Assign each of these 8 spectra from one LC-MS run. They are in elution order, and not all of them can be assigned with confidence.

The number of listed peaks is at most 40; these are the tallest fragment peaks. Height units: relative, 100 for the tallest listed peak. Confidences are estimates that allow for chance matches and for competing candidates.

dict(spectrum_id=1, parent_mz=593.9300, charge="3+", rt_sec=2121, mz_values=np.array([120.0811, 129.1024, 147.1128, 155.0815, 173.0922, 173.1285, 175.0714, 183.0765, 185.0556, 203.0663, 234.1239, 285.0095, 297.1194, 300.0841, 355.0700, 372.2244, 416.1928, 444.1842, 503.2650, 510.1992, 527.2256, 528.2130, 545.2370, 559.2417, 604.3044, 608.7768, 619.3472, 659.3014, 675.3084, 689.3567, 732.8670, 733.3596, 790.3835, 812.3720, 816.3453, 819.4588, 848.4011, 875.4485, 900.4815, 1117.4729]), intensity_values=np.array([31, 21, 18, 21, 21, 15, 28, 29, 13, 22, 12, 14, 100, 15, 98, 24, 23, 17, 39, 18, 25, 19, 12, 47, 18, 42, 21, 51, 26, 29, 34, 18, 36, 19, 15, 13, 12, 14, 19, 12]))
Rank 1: EANFTVSSMHGDMPQK picked at isotope +1, 90%
Molecular formula: C74H115N21O26S2
Calculated mass: 1777.7764 Da
Taxon: Homo sapiens
Measured neutral mass: 1778.768 Da (M+1 peak)
Fragment ions: 147.11 = y1; 372.22 = y3; 503.27 = y4; 675.31 = y6; 812.37 = y7; 1117.47 = y10; 559.24 = y10++; 608.78 = y11++; 659.30 = y12++; 129.10 = y1-H2O; 183.08 = b2-H2O; 297.12 = b3-H2O; 444.18 = b4-H2O; 545.24 = b5-H2O; 173.09 = a2; 175.07 = internal SS; 120.08 = imm. F

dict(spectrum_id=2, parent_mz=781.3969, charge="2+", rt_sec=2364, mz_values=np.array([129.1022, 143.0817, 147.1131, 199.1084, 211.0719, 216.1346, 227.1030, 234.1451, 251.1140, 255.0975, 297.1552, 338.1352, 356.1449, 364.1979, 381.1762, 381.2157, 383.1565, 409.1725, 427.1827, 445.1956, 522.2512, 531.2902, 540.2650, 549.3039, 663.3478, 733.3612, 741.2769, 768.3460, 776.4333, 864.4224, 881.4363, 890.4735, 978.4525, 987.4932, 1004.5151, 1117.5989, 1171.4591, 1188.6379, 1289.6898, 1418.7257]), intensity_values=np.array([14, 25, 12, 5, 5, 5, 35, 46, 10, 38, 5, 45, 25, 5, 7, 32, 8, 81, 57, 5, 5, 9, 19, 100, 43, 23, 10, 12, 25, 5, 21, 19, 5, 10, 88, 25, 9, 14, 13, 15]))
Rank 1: [Acetyl]-TETAINNLNPAFSK, 99%
Molecular formula: C68H108N18O24
Calculated mass: 1560.7784 Da
Taxon: Homo sapiens
Measured neutral mass: 1560.779 Da
Fragment ions: 147.11 = y1; 234.15 = y2; 381.22 = y3; 549.30 = y5; 663.35 = y6; 776.43 = y7; 890.47 = y8; 1004.52 = y9; 1117.60 = y10; 1188.64 = y11; 1289.69 = y12; 1418.73 = y13; 445.20 = b4; 129.10 = y1-H2O; 216.13 = y2-H2O; 531.29 = y5-H2O; 987.49 = y9-NH3; 255.10 = b2-H2O; 356.14 = b3-H2O; 427.18 = b4-H2O; 540.27 = b5-H2O; 768.35 = b7-H2O; 881.44 = b8-H2O

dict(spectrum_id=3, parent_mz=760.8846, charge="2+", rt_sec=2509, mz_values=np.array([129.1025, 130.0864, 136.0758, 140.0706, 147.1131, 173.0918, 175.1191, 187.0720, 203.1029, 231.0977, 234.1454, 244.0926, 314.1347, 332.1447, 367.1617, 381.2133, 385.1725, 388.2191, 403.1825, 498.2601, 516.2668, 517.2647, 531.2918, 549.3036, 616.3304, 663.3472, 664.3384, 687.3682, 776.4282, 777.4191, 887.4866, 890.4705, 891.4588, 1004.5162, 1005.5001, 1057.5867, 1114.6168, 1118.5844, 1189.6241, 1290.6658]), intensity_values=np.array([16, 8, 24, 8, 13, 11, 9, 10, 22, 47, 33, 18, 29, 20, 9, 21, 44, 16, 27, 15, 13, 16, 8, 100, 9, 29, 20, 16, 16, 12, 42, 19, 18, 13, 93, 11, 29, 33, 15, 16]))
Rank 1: TETAINN[Deamidated]LNPAFSK, 55% / TETAIN[Deamidated]NLNPAFSK, 25% / TETAINNLN[Deamidated]PAFSK, 15%
The peaks do not settle the modification site.
Taxon: Homo sapiens
Measured neutral mass: 1519.755 Da
Fragment ions (first sequence): 147.11 = y1; 234.15 = y2; 381.21 = y3; 549.30 = y5; 663.35 = y6; 776.43 = y7; 891.46 = y8; 1005.50 = y9; 1118.58 = y10; 1189.62 = y11; 1290.67 = y12; 231.10 = b2; 332.14 = b3; 403.18 = b4; 516.27 = b5; 129.10 = y1-H2O; 130.09 = y1-NH3; 531.29 = y5-H2O; 314.13 = b3-H2O; 385.17 = b4-H2O; 498.26 = b5-H2O; 203.10 = a2; 173.09 = internal TA

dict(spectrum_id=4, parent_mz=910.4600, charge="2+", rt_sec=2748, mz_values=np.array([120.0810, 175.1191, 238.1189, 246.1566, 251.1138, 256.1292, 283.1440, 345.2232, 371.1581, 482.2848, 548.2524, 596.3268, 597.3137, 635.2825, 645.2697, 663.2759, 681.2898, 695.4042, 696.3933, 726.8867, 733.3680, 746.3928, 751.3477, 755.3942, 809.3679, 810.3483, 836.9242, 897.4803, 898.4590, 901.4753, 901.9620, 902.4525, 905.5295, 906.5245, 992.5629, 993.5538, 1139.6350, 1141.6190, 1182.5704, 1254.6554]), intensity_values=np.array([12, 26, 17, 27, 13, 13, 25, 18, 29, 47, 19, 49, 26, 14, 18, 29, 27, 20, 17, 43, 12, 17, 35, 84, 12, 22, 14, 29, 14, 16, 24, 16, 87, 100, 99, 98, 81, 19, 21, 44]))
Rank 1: FYGPTN[Deamidated]FSPIVNHVAR, 99%
Molecular formula: C85H122N22O23
Calculated mass: 1818.9053 Da
Taxon: Homo sapiens
Measured neutral mass: 1818.905 Da
Fragment ions: 175.12 = y1; 246.16 = y2; 345.22 = y3; 482.28 = y4; 596.33 = y5; 695.40 = y6; 905.53 = y8; 992.56 = y9; 1139.64 = y10; 1254.66 = y11; 726.89 = y13++; 755.39 = y14++; 836.92 = y15++; 681.29 = b6; 746.39 = y14-H2O++; 548.25 = b5-H2O; 663.28 = b6-H2O; 810.35 = b7-H2O; 283.14 = a2; 238.12 = internal GPT-H2O; 256.13 = internal GPT; 371.16 = internal GPTN[Deamidated]; 120.08 = imm. F

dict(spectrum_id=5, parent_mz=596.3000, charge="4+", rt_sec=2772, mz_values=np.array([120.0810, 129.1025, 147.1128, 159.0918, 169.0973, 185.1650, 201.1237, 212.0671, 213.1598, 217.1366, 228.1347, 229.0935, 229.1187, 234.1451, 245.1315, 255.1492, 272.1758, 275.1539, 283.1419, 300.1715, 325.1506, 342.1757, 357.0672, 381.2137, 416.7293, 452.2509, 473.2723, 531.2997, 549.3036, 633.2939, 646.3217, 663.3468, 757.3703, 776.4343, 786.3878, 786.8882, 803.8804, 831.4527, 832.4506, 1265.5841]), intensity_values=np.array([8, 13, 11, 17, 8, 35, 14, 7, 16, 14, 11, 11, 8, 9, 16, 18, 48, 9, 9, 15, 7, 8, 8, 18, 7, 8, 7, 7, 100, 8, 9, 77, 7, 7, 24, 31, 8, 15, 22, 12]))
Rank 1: WIEYDRTETAINNLNPAFSK, 90%
Molecular formula: C107H160N28O34
Calculated mass: 2381.1652 Da
Taxon: Homo sapiens
Measured neutral mass: 2381.171 Da
Fragment ions: 147.11 = y1; 234.15 = y2; 381.21 = y3; 452.25 = y4; 549.30 = y5; 275.15 = y5++; 663.35 = y6; 776.43 = y7; 300.17 = b2; 1265.58 = b10; 633.29 = b10++; 803.88 = b13++; 129.10 = y1-H2O; 646.32 = y6-NH3; 272.18 = a2; 169.10 = internal PA; 228.13 = internal IN; 229.09 = internal NN; 283.14 = internal NPA; 342.18 = internal INN; 120.08 = imm. F; 159.09 = imm. W

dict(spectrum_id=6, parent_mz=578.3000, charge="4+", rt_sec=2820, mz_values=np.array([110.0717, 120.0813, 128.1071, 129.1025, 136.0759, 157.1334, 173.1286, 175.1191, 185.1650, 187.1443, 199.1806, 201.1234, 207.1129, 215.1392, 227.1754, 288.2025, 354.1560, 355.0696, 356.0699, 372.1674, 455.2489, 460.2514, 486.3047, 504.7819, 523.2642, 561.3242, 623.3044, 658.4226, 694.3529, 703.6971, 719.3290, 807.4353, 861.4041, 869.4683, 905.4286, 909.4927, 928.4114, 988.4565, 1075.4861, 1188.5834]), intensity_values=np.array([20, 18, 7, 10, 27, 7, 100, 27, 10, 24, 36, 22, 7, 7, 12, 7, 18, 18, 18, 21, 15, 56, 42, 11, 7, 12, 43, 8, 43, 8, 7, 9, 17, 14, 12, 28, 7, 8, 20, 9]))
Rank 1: SISFHPSGDFILVGTQHPTLR picked at isotope +1, 90%
Molecular formula: C105H161N29O30
Calculated mass: 2308.1964 Da
Taxon: Homo sapiens
Measured neutral mass: 2309.171 Da (M+1 peak)
Fragment ions: 175.12 = y1; 288.20 = y2; 486.30 = y4; 909.49 = y8; 455.25 = y8++; 504.78 = y9++; 561.32 = y10++; 869.47 = y16++; 703.70 = y19+++; 201.12 = b2; 928.41 = b9; 1075.49 = b10; 1188.58 = b11; 173.13 = a2; 187.14 = internal TL-CO; 199.18 = internal IL-CO; 215.14 = internal TL; 227.18 = internal IL; 354.16 = internal SFH-H2O; 372.17 = internal SFH; 110.07 = imm. H; 120.08 = imm. F

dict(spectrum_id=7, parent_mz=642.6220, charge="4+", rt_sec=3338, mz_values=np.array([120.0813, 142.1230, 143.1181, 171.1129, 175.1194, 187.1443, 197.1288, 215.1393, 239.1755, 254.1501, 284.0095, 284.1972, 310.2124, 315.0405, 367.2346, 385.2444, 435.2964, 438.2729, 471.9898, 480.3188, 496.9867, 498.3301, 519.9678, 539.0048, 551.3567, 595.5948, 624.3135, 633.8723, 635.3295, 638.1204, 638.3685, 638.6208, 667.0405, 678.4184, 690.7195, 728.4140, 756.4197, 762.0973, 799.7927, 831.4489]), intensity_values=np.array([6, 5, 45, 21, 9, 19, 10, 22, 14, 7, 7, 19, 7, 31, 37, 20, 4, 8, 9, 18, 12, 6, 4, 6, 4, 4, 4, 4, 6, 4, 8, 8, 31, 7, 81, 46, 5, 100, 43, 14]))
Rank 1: GLITIAAQELSDNRVITLSLAGRR, 90%
Molecular formula: C110H195N35O35
Calculated mass: 2566.4555 Da
Taxon: Homo sapiens
Measured neutral mass: 2566.459 Da
Fragment ions: 175.12 = y1; 678.42 = y12++; 519.97 = y14+++; 667.04 = y18+++; 690.72 = y19+++; 728.41 = y20+++; 762.10 = y21+++; 799.79 = y22+++; 171.11 = b2; 284.20 = b3; 385.24 = b4; 498.33 = b5; 367.23 = b4-H2O; 480.32 = b5-H2O; 551.36 = b6-H2O; 143.12 = a2; 638.12 = precursor-H2O++++; 638.37 = precursor-NH3++++; 187.14 = internal IT-CO; 197.13 = internal IT-H2O; 215.14 = internal IT; 638.62 = precursor-NH3++++ 13C

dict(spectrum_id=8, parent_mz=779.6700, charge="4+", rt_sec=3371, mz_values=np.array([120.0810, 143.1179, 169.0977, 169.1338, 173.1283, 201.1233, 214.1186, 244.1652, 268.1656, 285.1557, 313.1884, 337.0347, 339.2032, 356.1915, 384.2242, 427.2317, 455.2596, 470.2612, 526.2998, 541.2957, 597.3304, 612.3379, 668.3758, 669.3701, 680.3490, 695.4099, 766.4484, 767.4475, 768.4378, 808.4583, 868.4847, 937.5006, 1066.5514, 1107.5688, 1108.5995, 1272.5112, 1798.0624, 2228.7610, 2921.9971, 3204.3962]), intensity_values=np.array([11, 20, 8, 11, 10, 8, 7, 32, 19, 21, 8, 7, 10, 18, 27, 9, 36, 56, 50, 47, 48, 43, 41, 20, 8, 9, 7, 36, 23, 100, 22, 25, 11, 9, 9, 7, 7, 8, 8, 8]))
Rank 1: AVAAAAAAAVTPAAIAAATTTLAQ[Deamidated]EEPVAAPEPK, 55% / AVAAAAAAAVTPAAIAAATTTLAQEEPVAAPEPK picked at isotope +1, 35%
The 1 Da shift has two readings: isotope or deamidation.
Taxon: Homo sapiens
Measured neutral mass: 3114.651 Da
Fragment ions (first sequence): 244.17 = y2; 470.26 = y4; 541.30 = y5; 612.34 = y6; 808.46 = y8; 937.50 = y9; 1066.55 = y10; 313.19 = b4; 384.22 = b5; 455.26 = b6; 526.30 = b7; 597.33 = b8; 668.38 = b9; 767.45 = b10; 868.48 = b11; 143.12 = a2; 169.10 = internal PA; 173.13 = internal VT-CO; 201.12 = internal VT; 214.12 = internal AAA; 268.17 = internal PVA; 285.16 = internal AAAA; 339.20 = internal PVAA

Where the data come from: The analysed material came from Homo sapiens. Protein cleavage by trypsin. These are HCD spectra.